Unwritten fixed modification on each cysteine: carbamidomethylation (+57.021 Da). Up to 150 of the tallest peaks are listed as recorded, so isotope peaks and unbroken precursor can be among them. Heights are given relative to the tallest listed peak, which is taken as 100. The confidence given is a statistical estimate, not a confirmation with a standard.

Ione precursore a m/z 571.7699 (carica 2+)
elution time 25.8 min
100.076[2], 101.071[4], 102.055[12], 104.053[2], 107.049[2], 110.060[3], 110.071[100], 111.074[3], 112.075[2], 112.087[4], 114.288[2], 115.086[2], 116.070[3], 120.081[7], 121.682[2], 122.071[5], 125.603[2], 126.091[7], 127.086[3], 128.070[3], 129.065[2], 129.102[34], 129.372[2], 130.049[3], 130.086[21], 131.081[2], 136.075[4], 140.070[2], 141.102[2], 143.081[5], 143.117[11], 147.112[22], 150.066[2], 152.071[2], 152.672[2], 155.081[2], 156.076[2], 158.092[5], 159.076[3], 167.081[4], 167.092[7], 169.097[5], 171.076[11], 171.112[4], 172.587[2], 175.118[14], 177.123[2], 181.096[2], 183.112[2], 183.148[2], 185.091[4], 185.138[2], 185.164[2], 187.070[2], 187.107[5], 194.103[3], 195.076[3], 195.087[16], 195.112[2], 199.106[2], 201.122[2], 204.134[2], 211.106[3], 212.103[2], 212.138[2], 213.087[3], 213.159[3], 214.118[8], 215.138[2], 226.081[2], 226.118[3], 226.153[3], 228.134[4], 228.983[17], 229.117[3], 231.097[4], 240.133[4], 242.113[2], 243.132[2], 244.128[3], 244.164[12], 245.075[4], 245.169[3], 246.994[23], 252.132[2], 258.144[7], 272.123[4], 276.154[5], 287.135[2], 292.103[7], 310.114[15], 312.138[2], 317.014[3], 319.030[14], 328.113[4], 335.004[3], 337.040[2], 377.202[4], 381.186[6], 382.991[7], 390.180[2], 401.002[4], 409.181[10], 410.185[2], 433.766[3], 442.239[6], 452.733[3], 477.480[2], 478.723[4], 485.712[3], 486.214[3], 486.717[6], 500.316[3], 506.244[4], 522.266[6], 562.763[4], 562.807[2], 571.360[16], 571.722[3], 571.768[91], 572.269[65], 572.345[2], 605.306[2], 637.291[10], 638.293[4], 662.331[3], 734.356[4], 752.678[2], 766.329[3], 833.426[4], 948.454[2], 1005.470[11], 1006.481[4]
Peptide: HGDVLDETEK, 99%
Monoisotopic mass: 1141.5251 Da; Precursor error: +0.1 ppm; Bonds covered: 9 of 9; Source protein: Sex-regulated protein janus-B (bma-phip-1.2, A0A0H5SAA7); Position in protein: 45-54; Taxon: Brugia malayi; Peptide ends: one end was not made by the enzyme
Explained peaks:
102.055  Imm-E
110.071  Imm-H
111.074  Imm-H isotope
129.102  y1-18
130.086  y1-17
147.112  y1
167.092  a2
195.087  b2
258.144  y2-18
272.123  internal-GDV
276.154  y2
292.103  b3-18
310.114  b3
377.202  y3
381.186  a4
409.181  b4
410.185  b4 isotope
506.244  y4
522.266  b5
562.763  p-18^2
571.768  p^2
572.269  p^2 isotope
637.291  b6
638.293  b6 isotope
734.356  y6
766.329  b7
833.426  y7
948.454  y8
1005.470  y9
1006.481  y9 isotope

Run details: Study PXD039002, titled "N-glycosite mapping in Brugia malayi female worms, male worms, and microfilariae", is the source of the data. Species: Brugia malayi. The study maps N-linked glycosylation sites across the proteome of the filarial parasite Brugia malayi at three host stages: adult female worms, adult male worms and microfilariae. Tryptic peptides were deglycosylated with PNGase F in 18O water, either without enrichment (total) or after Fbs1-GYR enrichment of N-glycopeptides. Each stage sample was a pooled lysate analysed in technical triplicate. Sample details: material: microfilariae; time: microfilariae; treatment: PNGase F deglycosylation in 18O water; extract: total tryptic peptides (no enrichment). The proteins underwent trypsin digestion. The fragmentation method was HCD, and the measurements were made on Q Exactive.